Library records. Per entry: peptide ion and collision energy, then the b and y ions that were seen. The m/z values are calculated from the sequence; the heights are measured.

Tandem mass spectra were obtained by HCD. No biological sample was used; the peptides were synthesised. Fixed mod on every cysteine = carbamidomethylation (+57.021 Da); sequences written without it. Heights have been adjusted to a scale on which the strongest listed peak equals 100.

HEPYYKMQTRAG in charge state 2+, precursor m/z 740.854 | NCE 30
1. 267.109|100 <b2>
2. 404.225|2 <y4>
3. 477.745|2 <y8++>
4. 527.225|1 <b4>
5. 532.284|2 <y5>
6. 559.277|3 <y9++>
7. 607.803|29 <y10++>
8. 663.324|19 <y6>
9. 672.324|5 <y11++>
10. 791.419|6 <y7>
11. 954.483|6 <y8>
12. 1117.546|3 <y9>
13. 1214.599|94 <y10>
14. 1343.641|4 <y11>

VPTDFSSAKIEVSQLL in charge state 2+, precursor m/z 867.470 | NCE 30
1. 132.102|42 <y1>
2. 197.128|86 <b2>
3. 245.186|100 <y2>
4. 298.176|30 <b3>
5. 373.245|18 <y3>
6. 413.203|92 <b4>
7. 460.277|12 <y4>
8. 467.237|8 <b9++>
9. 523.779|14 <b10++>
10. 560.271|60 <b5>
11. 588.301|34 <b11++>
12. 637.835|26 <b12++>
13. 647.304|26 <b6>
14. 681.351|24 <b13++>
15. 734.336|16 <b7>
16. 745.380|56 <b14++>
17. 801.922|28 <b15++>
18. 805.373|46 <b8>
19. 817.935|14 <y15++>
20. 933.468|48 <b9>
21. 1000.604|10 <y9>
22. 1046.552|40 <b10>
23. 1087.636|12 <y10>
24. 1174.668|34 <y11>
25. 1175.594|80 <b11>
26. 1274.663|46 <b12>
27. 1321.736|16 <y12>
28. 1361.695|18 <b13>
29. 1489.753|18 <b14>
30. 1537.811|24 <y14>

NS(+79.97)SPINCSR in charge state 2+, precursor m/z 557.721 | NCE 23
1. 175.119|3 <y1>
2. 262.151|6 <y2>
3. 282.049|20 <b2>
4. 369.081|9 <b3>
5. 373.684|20 <y6++>
6. 417.200|9 <y7++>
7. 422.182|12 <y3>
8. 536.225|26 <y4>
9. 579.217|5 <b5>
10. 649.309|6 <y5>
11. 693.260|3 <b6>
12. 746.361|100 <y6>
13. 833.393|20 <y7>
14. 1000.392|2 <y8>

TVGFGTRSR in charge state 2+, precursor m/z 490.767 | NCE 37
1. 175.119|38 <y1>
2. 201.123|83 <b2>
3. 258.145|45 <b3>
4. 262.151|18 <y2>
5. 288.664|10 <y5++>
6. 362.198|18 <y6++>
7. 390.709|73 <y7++>
8. 418.252|5 <y3>
9. 440.243|70 <y8++>
10. 576.321|25 <y5>
11. 719.383|15 <b7>
12. 723.390|15 <y6>
13. 780.411|100 <y7>
14. 806.416|8 <b8>
15. 879.480|5 <y8>

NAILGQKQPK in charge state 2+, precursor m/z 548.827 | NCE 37
1. 147.113|5 <y1>
2. 186.087|100 <b2>
3. 244.166|31 <y2>
4. 299.171|80 <b3>
5. 343.203|6 <y6++>
6. 372.224|9 <y3>
7. 399.745|20 <y7++>
8. 412.255|4 <b4>
9. 456.287|9 <y8++>
10. 491.806|4 <y9++>
11. 500.319|8 <y4>
12. 628.378|3 <y5>
13. 685.399|36 <y6>
14. 798.483|35 <y7>
15. 853.489|3 <b8>
16. 911.567|9 <y8>

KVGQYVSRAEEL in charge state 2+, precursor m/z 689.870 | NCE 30
1. 132.102|4 <y1>
2. 228.171|22 <b2>
3. 261.145|3 <y2>
4. 285.192|5 <b3>
5. 413.251|4 <b4>
6. 459.761|4 <b8++>
7. 461.224|1 <y4>
8. 495.280|3 <b9++>
9. 559.801|30 <b10++>
10. 576.314|6 <b5>
11. 617.325|6 <y5>
12. 624.323|43 <b11++>
13. 675.382|8 <b6>
14. 704.357|29 <y6>
15. 762.414|3 <b7>
16. 803.426|27 <y7>
17. 918.516|3 <b8>
18. 966.489|38 <y8>
19. 1094.548|10 <y9>
20. 1118.595|3 <b10>
21. 1151.569|100 <y10>
22. 1250.638|34 <y11>

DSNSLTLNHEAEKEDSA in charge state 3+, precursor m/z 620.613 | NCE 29
1. 177.087|9 <y2>
2. 203.066|38 <b2>
3. 292.114|1 <y3>
4. 317.109|7 <b3>
5. 404.141|14 <b4>
6. 421.157|2 <y4>
7. 508.220|13 <y9++>
8. 517.225|2 <b5>
9. 549.251|10 <y5>
10. 565.241|23 <y10++>
11. 621.784|26 <y11++>
12. 672.307|100 <y12++>
13. 678.294|8 <y6>
14. 720.342|8 <b13++>
15. 728.849|49 <y13++>
16. 749.331|13 <y7>
17. 772.365|57 <y14++>
18. 784.863|2 <b14++>
19. 829.387|39 <y15++>
20. 878.374|18 <y8>
21. 1015.433|7 <y9>
22. 1129.476|5 <y10>

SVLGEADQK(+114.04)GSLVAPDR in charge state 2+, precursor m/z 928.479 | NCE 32
1. 175.119|26 <y1>
2. 187.108|30 <b2>
3. 300.192|9 <b3>
4. 387.199|83 <y3>
5. 458.236|100 <y4>
6. 557.293|31 <b6>
7. 670.388|20 <y6>
8. 757.420|16 <y7>
9. 800.378|8 <b8>
10. 814.442|77 <y8>
11. 835.429|12 <y15++>
12. 1056.580|37 <y9>
13. 1099.538|6 <b10>
14. 1184.638|22 <y10>
15. 1299.654|39 <b12>
16. 1370.702|37 <y12>
17. 1556.766|27 <y14>
18. 1669.850|8 <y15>

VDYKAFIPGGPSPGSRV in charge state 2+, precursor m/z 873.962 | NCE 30
1. 215.103|3 <b2>
2. 378.166|4 <b3>
3. 506.261|5 <b4>
4. 515.294|4 <y5>
5. 577.298|14 <b5>
6. 685.383|4 <y14++>
7. 699.378|2 <y7>
8. 724.366|14 <b6>
9. 756.400|2 <y8>
10. 766.915|6 <y15++>
11. 813.421|4 <y9>
12. 824.428|2 <y16++>
13. 837.451|17 <b7>
14. 910.474|100 <y10>
15. 1023.558|12 <y11>
16. 1170.627|14 <y12>
17. 1241.664|14 <y13>

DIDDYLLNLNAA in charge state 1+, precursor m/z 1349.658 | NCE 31
1. 229.118|31 <b2>
2. 459.172|62 <b4>
3. 622.235|100 <b5>
4. 735.320|92 <b6>
5. 848.404|28 <b7>
6. 962.447|19 <b8>
7. 1075.531|34 <b9>

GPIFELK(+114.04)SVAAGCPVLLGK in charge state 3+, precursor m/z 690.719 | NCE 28
1. 147.113|6 <y1>
2. 155.081|47 <b2>
3. 159.113|7 <y3++>
4. 204.134|27 <y2>
5. 268.166|29 <b3>
6. 313.715|10 <y6++>
7. 317.218|20 <y3>
8. 393.731|8 <y7++>
9. 415.234|10 <b4>
10. 430.302|20 <y4>
11. 457.760|5 <y9++>
12. 493.279|8 <y10++>
13. 493.769|4 <b8++>
14. 542.813|2 <y11++>
15. 543.303|4 <b9++>
16. 544.277|17 <b5>
17. 578.822|5 <b10++>
18. 614.340|4 <b11++>
19. 626.424|83 <y6>
20. 657.361|23 <b6>
21. 707.398|17 <y13++>
22. 722.866|2 <b13++>
23. 763.940|16 <y14++>
24. 786.454|24 <y7>
25. 828.461|8 <y15++>
26. 843.476|100 <y8>
27. 899.499|15 <b7>
28. 901.995|31 <y16++>
29. 914.513|79 <y9>
30. 958.537|8 <y17++>
31. 985.550|86 <y10>
32. 986.531|42 <b8>
33. 1084.618|12 <y11>
34. 1085.599|12 <b9>
35. 1156.636|10 <b10>
36. 1171.650|23 <y12>
37. 1227.673|4 <b11>
38. 1284.695|4 <b12>
39. 1413.788|2 <y13>
40. 1444.725|3 <b13>

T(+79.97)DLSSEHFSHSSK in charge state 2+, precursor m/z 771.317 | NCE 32
1. 147.113|13 <y1>
2. 234.145|29 <y2>
3. 297.048|5 <b2>
4. 321.177|47 <y3>
5. 415.201|6 <y7++>
6. 458.236|20 <y4>
7. 523.239|13 <y9++>
8. 545.268|33 <y5>
9. 566.755|56 <y10++>
10. 623.297|95 <y11++>
11. 680.810|32 <y12++>
12. 692.336|37 <y6>
13. 829.395|52 <y7>
14. 958.438|25 <y8>
15. 1045.470|43 <y9>
16. 1132.502|100 <y10>
17. 1360.613|6 <y12>